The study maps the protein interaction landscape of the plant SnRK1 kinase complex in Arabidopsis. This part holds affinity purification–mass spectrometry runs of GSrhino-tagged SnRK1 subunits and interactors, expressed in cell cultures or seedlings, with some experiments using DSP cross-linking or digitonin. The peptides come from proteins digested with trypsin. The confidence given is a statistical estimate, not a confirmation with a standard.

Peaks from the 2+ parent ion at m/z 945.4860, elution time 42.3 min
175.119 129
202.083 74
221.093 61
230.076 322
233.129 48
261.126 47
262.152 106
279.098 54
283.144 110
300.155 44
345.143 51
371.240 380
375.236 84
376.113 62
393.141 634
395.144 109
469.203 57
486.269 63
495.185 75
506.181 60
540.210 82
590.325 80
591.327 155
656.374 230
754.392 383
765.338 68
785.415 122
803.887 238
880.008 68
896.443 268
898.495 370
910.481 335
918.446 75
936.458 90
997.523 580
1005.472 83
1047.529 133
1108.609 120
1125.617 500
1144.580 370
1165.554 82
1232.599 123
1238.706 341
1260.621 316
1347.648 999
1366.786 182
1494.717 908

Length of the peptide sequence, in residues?
Residue count: 17.

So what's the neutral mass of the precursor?
Multiplying (m/z − 1.00728) by 2 gives a neutral mass of 1888.957 Da.

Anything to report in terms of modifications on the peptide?
Negative.

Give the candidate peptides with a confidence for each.
* GYSSEQIQVLEGLDPVR (99%)

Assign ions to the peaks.
m/z 175.12: y1
m/z 221.09: b2
m/z 300.16: LEG internal
m/z 345.14: SEQ internal
m/z 371.24: y3
m/z 486.27: y4
m/z 506.18: b5-H2O
m/z 656.37: y6
m/z 765.34: b7
m/z 785.42: y7
m/z 898.50: y8
m/z 1108.61: y10-NH3
m/z 1125.62: y10
m/z 1238.71: y11
m/z 1366.79: y12

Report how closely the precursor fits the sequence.
We calculate m/z 945.4838, so the error is +2.3 ppm.